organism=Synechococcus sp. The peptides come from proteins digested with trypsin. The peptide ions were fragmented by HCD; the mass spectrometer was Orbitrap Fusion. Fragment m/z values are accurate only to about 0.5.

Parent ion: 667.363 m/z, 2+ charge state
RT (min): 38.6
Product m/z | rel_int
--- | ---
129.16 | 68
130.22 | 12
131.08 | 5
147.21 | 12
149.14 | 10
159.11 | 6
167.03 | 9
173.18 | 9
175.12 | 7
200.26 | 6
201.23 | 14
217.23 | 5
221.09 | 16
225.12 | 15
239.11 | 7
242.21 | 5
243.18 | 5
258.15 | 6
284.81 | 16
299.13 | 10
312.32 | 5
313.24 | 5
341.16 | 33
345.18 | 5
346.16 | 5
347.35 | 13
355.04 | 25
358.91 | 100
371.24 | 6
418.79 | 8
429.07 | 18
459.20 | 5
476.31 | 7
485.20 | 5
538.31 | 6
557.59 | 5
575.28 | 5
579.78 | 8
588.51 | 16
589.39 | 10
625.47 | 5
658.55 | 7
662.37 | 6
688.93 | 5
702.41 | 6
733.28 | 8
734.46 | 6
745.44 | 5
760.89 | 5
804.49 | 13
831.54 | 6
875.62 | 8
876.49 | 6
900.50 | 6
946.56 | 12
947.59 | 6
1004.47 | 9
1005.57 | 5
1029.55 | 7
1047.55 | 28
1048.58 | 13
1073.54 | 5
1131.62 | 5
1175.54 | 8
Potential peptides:
1. SAKTDEILESLK (prob. 99%)
Mods: none
Molecular formula: C57H100N14O22
Calculated monoisotopic mass: 1332.7137 Da
Intensity explained: 33%
Bonds covered: 9 of 11
Order not fixed by the main ion series: S1-A2, S10-L11
Fragment ions:
* 147.21 = y1
* 347.35 = y3
* 476.31 = y4
* 702.41 = y6
* 831.54 = y7
* 946.56 = y8
* 1047.55 = y9
* 588.51 = y10(2+)
* 159.11 = b2
* 745.44 = b7
* 129.16 = y1-18
* 242.21 = y2-18
* 243.18 = y2-17
* 459.20 = y4-17
* 1029.55 = y9-18
* 371.24 = b4-17
* 485.20 = b5-18
* 658.55 = p-18(2+)
* 947.59 = y8+i
* 1048.58 = y9+i